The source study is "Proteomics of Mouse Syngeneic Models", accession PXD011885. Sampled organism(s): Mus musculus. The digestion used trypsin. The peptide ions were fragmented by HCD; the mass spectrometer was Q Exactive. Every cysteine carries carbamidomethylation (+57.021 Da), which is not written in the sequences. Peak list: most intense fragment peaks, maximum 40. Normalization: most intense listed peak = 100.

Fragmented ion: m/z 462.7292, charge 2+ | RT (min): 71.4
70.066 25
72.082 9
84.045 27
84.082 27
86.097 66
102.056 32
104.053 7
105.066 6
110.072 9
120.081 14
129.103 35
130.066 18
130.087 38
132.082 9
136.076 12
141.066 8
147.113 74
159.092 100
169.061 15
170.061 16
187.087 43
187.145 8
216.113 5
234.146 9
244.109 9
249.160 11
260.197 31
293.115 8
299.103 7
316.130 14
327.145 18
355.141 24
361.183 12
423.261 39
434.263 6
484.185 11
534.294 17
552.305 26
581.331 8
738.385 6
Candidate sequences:
* EGWEYLK (prob. 99%)
PTMs: none; Chemical formula: C44H61N9O13; Calculated monoisotopic mass: 923.4389 Da; Error: +5.4 ppm; Backbone bonds with an ion: 5 of 6; Protein match: MICOS complex subunit MIC13 (Micos13, Q8R404); Protein's organism: Mus musculus; Neutral mass: 923.444 Da; Order not fixed by the main ion series: E1-G2
Peak identities: 84.045 imm E-H2O, 84.082 imm K-NH3, 86.097 imm L/I, 102.056 a1, 129.103 y1-H2O, 130.087 y1-NH3, 136.076 imm Y, 147.113 y1, 159.092 imm W, 169.061 b2-H2O, 216.113 int(GW-CO), 244.109 int(GW), 260.197 y2, 293.115 int(EY), 316.130 int(WE), 355.141 b3-H2O, 361.183 y5-NH3^2, 423.261 y3, 484.185 b4-H2O, 534.294 y4-H2O, 552.305 y4, 738.385 y5